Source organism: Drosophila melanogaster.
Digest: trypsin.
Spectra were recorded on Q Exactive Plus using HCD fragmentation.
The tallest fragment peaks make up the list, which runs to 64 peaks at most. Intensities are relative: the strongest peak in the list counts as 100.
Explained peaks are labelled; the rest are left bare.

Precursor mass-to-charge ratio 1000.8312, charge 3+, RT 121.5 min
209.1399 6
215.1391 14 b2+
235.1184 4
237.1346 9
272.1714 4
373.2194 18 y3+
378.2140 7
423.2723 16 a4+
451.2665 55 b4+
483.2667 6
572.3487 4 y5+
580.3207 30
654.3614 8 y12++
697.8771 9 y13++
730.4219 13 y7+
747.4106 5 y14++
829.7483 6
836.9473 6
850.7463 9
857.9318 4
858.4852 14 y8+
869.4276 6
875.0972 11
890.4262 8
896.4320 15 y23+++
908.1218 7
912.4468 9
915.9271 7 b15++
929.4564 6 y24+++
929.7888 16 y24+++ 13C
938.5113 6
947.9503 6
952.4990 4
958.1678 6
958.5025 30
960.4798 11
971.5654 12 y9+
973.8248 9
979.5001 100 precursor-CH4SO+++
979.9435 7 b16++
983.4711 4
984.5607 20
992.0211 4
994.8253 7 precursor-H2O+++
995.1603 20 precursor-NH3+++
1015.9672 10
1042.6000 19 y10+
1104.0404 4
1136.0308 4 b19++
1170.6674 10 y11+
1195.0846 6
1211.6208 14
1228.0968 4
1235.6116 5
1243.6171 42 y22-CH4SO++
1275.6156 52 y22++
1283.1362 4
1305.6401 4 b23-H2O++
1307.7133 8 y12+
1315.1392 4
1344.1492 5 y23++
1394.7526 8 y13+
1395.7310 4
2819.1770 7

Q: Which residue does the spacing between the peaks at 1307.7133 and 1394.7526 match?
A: Difference 87.0393, in line with serine (S) (residue mass 87.0320).

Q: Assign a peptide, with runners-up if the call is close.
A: TIVHPNEM[Oxidation]QFFM[Oxidation]VSHQAIQGTAKPTR
Reliability: secure